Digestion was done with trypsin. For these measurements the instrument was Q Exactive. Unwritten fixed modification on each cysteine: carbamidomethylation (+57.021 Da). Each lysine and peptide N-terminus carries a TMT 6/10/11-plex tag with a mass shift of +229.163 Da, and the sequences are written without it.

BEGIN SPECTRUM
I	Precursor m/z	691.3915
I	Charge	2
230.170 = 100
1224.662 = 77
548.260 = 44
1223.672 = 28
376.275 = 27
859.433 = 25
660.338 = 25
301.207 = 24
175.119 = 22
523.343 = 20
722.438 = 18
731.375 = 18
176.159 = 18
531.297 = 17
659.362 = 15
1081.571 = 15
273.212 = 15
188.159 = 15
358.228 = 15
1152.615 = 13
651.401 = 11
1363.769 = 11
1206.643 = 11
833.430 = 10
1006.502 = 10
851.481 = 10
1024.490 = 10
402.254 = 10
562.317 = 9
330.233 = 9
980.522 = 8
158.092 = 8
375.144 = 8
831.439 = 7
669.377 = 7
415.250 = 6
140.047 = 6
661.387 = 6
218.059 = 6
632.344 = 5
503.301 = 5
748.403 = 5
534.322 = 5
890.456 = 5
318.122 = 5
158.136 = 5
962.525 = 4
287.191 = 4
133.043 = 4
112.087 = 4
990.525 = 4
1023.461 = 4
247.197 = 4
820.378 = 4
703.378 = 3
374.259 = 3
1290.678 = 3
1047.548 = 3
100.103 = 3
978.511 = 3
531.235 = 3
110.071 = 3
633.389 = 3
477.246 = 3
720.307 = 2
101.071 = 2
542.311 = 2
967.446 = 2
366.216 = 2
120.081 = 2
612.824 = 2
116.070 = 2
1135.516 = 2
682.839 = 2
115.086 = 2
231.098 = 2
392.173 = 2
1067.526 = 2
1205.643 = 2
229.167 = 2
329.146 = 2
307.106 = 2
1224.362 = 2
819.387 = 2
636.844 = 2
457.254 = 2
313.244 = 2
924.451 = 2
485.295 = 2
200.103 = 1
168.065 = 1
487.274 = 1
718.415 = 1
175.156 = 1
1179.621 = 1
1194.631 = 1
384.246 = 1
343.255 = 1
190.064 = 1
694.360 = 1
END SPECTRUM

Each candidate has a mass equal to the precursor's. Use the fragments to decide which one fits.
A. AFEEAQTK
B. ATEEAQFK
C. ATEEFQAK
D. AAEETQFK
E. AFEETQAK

Choose B, ATEEAQFK. The b and y ion matches total 4 for A, 14 for B, 10 for C, 8 for D and 4 for E.

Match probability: 99%
Interpreted peaks: 230.170 tag ion | 376.275 y1 | 859.433 b6 | 660.338 b4 | 301.207 b1 | 523.343 y2 | 722.438 y4 | 731.375 b5 | 531.297 b3 | 1081.571 y7 | 273.212 a1 | 651.401 y3 | 1006.502 b7 | 851.481 y5 | 402.254 b2 | 980.522 y6 | 831.439 a6 | 632.344 a4 | 503.301 a3 | 703.378 a5 | 374.259 a2 | 978.511 a7 | 633.389 y3-H2O | 101.071 imm Q | 120.081 imm F | 329.146 EAQ internal | 384.246 b2-H2O